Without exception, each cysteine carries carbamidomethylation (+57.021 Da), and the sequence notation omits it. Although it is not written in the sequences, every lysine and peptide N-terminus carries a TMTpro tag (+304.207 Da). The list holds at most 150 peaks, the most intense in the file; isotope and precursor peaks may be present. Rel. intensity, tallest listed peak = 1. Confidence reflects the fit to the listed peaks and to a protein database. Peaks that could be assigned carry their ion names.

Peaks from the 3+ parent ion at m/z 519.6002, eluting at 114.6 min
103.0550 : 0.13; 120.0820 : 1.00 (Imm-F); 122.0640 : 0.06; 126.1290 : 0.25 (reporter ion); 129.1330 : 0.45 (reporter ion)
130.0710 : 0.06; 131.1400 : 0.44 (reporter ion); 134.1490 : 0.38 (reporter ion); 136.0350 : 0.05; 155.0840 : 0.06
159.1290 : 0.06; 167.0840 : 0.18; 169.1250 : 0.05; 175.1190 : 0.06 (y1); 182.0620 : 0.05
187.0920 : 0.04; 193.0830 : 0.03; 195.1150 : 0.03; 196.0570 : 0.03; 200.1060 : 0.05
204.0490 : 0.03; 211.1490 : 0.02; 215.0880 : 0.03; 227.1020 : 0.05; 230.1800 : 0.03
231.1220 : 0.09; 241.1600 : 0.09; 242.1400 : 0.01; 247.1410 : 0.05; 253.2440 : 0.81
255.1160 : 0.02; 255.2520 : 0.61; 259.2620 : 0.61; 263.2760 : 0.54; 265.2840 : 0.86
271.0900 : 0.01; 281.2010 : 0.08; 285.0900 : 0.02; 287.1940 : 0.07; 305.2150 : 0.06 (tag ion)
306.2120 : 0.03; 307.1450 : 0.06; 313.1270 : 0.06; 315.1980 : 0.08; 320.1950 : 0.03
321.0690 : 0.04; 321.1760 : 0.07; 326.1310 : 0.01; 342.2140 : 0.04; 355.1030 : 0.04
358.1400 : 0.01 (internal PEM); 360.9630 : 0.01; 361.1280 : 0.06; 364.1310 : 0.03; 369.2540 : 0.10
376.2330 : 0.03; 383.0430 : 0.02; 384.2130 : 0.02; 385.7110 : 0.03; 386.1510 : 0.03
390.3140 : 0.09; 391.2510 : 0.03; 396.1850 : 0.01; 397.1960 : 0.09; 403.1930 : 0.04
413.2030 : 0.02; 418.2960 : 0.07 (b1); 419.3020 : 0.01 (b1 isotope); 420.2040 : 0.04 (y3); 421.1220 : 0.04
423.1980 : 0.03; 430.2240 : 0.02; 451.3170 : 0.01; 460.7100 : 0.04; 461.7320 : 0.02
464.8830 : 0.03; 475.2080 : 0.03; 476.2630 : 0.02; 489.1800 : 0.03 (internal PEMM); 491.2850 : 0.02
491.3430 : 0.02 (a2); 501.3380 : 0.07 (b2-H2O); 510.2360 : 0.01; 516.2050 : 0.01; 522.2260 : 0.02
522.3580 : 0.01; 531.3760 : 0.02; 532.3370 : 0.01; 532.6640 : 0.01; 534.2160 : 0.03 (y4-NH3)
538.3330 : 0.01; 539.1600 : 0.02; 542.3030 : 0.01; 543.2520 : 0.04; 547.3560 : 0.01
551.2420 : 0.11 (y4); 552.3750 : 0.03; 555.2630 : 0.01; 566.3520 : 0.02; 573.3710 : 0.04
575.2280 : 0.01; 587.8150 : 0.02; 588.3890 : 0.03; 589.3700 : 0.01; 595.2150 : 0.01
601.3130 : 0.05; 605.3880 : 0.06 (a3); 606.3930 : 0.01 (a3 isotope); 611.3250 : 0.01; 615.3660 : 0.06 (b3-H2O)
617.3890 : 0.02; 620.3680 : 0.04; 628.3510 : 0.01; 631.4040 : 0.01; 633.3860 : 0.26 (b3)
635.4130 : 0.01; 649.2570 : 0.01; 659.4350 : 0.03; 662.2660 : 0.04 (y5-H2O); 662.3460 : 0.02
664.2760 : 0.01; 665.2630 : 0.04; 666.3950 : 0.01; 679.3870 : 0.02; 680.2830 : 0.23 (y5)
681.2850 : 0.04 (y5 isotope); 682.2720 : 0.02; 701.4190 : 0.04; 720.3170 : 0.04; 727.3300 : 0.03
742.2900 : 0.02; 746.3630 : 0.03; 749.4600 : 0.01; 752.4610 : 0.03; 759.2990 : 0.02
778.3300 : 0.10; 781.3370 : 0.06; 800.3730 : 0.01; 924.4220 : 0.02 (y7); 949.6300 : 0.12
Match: LTNFPEMMNR
Confidence: 0.98
Modifications: only the fixed ones
Theoretical neutral mass: 1555.7812 Da
Explained intensity: 34%
Bonds covered: 6 of 9
Stretches of unproven order: T2-N3, F4-P5, M8-N9

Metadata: Sample: Cricetulus griseus. Sample conditions: run type: fraction series; strain: CHO-K1 GS; material: cells; extract: tryptic peptides, high pH reversed-phase fraction; fraction: fraction 3. Proteins were subjected to digestion with trypsin. Acquired on timsTOF Pro.